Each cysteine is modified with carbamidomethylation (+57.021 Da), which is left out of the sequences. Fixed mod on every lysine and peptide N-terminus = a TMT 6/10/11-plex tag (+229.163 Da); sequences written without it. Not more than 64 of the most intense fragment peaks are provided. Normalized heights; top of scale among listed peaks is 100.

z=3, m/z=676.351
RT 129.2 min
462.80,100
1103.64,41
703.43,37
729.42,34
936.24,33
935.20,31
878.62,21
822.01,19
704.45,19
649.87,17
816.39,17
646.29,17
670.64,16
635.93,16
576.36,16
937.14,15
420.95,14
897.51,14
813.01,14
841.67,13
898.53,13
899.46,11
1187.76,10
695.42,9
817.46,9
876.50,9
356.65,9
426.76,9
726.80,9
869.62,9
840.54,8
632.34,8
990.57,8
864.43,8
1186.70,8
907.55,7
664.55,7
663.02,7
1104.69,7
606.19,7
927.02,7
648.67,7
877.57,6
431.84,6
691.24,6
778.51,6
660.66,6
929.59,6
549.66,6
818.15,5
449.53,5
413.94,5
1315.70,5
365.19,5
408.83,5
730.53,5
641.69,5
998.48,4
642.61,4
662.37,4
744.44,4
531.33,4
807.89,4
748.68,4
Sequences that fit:
1. YYRPDLNFPCSLPR - confident, 99%
PTMs: only the fixed ones; Molecular formula: C90[13C]4H140N23[15N]O24S; Monoisotopic mass: 2026.0298 Da; Intensity explained: 44%; Backbone bonds with an ion: 11 of 13; From protein: Ubiquitin-associated and SH3 domain-containing protein A (UBASH3A, P57075); Neutral mass: 2026.031 Da
Peak annotations: 356.65 [b3++], 462.80 [b5++], 576.36 [b7++], 632.34 [y5], 670.64 [parent-H2O+++], 695.42 [b3-NH3], 729.42 [y6], 730.53 [y6 isotope], 778.51 [b10++], 813.01 [b11-H2O++], 818.15 [y13++], 822.01 [b11++], 869.62 [b12-H2O++], 876.50 [y7], 877.57 [y7 isotope], 878.62 [b12++], 927.02 [b13++], 990.57 [y8], 1103.64 [y9], 1104.69 [y9 isotope], 1315.70 [y11]

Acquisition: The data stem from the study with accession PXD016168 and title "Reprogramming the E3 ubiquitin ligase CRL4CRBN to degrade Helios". Sample species: Homo sapiens. Conditions of this sample: run type: fraction series; strain: Jurkat; material: cells; health: T-cell acute lymphoblastic leukemia cell line; time: 4 hours; tmt channels: vehicle (DMSO) x3, ALV1 1 µM, ALV2 1 µM; fraction: 24. Proteins were digested with trypsin. Data were collected with CID fragmentation on Orbitrap Fusion Lumos. Fragments were measured at unit resolution, so match them within 0.5 m/z.